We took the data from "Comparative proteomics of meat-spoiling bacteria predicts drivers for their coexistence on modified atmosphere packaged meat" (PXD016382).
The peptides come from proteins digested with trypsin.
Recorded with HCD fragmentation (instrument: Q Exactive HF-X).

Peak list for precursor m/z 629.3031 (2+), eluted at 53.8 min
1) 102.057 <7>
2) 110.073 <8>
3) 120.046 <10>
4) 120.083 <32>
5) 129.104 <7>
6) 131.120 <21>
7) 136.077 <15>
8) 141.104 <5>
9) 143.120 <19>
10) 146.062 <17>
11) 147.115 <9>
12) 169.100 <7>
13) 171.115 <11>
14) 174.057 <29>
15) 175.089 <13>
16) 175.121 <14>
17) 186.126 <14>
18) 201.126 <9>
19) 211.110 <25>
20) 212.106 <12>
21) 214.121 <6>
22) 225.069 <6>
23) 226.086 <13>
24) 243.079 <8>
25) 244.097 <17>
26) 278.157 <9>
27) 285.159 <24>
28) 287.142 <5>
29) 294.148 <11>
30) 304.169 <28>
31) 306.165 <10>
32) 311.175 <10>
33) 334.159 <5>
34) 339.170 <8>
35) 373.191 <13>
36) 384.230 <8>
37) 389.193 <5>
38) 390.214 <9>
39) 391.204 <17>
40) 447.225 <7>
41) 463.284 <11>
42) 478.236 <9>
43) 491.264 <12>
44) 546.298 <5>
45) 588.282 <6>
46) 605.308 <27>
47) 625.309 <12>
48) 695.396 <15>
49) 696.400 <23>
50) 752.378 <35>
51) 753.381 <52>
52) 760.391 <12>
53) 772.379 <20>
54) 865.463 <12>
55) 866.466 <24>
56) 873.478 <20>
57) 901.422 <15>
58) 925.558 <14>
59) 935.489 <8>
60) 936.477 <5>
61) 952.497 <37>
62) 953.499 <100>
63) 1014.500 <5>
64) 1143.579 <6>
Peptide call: ENIEFFAEMK (0.99)
Modified residues: none
Formula: C57H84N12O18S
Calculated mass: 1256.5747 Da
Bonds covered: 7 of 9
Precursor neutral mass: 1256.592 Da
Residues the ladder does not order: E1-N2, A7-E8
Fragment matches:
102.057: a1
120.083: immonium F
129.104: y1-H2O
147.115: y1
226.086: b2-H2O
244.097: b2
278.157: y2
339.170: b3-H2O
389.193: y3-H2O
478.236: y4
625.309: y5
772.379: y6
901.422: y7
1014.500: y8
Probable second peptide in the scan: GINVLDVVNADK/2 at m/z 628.85, with b2 171.115, b3 285.159, b4 384.230, y4 447.225, y5 546.298, y7 760.391, y8 873.478